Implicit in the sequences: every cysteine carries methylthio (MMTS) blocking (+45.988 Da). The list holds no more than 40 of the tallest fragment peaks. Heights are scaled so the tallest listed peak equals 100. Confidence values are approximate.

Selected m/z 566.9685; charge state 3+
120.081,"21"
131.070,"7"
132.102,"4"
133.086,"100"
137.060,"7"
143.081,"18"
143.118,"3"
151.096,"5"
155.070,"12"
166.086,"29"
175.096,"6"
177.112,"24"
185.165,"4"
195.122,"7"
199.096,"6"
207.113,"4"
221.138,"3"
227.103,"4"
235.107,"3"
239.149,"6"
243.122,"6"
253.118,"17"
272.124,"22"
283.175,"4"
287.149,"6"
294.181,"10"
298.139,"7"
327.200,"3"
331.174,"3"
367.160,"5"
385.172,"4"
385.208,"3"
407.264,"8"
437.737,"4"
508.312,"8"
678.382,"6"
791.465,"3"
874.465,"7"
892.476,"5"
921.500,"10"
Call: AAEIPPVLTPEASVASF [high]
Formula: C78H123N17O25; Calculated mass: 1697.8876 Da; Share of listed intensity explained: 38%; Cleavages seen: 7 of 16; Source protein: Biotin carboxyl carrier protein of acetyl-CoA carboxylase (AXG93_3932s1090, A0A176VKB0); Location: 86-102; Taxon: Marchantia polymorpha; Measured neutral mass: 1697.884 Da; Peptide ends: one end was not made by the enzyme; Stretches of unproven order: P5-V7, T9-A15
Annotated peaks:
120.081,"21" (Imm-F)
131.070,"7" (unknown)
132.102,"4" (unknown)
133.086,"100" (unknown)
137.060,"7" (unknown)
143.081,"18" (b2)
143.118,"3" (unknown)
151.096,"5" (unknown)
155.070,"12" (unknown)
166.086,"29" (y1)
175.096,"6" (unknown)
177.112,"24" (unknown)
185.165,"4" (unknown)
195.122,"7" (unknown)
199.096,"6" (unknown)
207.113,"4" (unknown)
221.138,"3" (unknown)
227.103,"4" (unknown)
235.107,"3" (y2-H2O)
239.149,"6" (unknown)
243.122,"6" (unknown)
253.118,"17" (y2)
272.124,"22" (b3)
283.175,"4" (unknown)
287.149,"6" (unknown)
294.181,"10" (internal PPV)
298.139,"7" (internal PEA)
327.200,"3" (unknown)
331.174,"3" (unknown)
367.160,"5" (unknown)
385.172,"4" (internal PEAS)
385.208,"3" (b4)
407.264,"8" (internal IPPV)
437.737,"4" (unknown)
508.312,"8" (internal PPVLT)
678.382,"6" (b7)
791.465,"3" (b8)
874.465,"7" (unknown)
892.476,"5" (unknown)
921.500,"10" (unknown)

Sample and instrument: The sample under study is from Marchantia polymorpha. Cleavage enzyme: trypsin. Spectra were recorded on Orbitrap Exploris 480 using HCD fragmentation.